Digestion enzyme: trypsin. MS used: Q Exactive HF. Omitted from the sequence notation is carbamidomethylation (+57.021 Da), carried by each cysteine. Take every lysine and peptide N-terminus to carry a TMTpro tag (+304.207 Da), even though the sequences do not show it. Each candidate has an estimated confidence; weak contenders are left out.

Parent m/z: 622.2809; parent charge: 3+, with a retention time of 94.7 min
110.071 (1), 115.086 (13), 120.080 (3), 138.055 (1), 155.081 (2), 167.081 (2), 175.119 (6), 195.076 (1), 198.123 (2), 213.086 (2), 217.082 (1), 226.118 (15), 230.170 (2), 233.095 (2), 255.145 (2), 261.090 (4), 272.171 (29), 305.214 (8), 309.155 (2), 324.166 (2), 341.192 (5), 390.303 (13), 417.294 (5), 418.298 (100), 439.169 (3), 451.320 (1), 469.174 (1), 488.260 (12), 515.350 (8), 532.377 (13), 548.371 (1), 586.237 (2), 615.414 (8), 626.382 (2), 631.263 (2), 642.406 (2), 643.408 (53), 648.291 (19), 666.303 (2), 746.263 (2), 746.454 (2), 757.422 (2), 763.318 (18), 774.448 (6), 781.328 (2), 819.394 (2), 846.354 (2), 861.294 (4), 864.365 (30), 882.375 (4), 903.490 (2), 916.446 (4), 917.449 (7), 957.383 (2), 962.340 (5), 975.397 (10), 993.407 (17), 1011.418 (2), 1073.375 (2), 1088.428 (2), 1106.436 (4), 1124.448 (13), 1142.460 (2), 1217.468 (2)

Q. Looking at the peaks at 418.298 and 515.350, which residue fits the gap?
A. The difference is 97.052, which corresponds to proline (P), residue mass 97.053.

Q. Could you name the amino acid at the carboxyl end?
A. Residue: arginine (R).

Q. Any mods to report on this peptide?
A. Yes. Mods: phosphorylation on S10.

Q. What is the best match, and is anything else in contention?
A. LPQMETDCFS[Phospho]PR [firm]

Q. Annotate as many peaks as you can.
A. 120.080 -> imm F; 175.119 -> y1; 198.123 -> internal PQ-CO; 217.082 -> internal TD; 226.118 -> internal PQ; 233.095 -> internal ME-CO; 255.145 -> y2-NH3; 261.090 -> internal ME; 272.171 -> y2; 305.214 -> tag ion; 341.192 -> y3-H3PO4; 390.303 -> a1; 418.298 -> b1; 439.169 -> y3; 488.260 -> y4-H3PO4; 515.350 -> b2; 586.237 -> y4; 615.414 -> a3; 626.382 -> b3-NH3; 643.408 -> b3; 648.291 -> y5-H3PO4; 746.263 -> y5; 746.454 -> a4; 757.422 -> b4-NH3; 763.318 -> y6-H3PO4; 774.448 -> b4; 861.294 -> y6; 864.365 -> y7-H3PO4; 903.490 -> b5; 962.340 -> y7; 993.407 -> y8-H3PO4; 1073.375 -> y8-H2O; 1124.448 -> y9-H3PO4

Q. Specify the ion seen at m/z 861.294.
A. The peak at m/z 861.294 comes from y6, that is, the last 6 residues (DCFSPR), charge 1+.

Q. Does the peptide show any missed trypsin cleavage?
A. None present.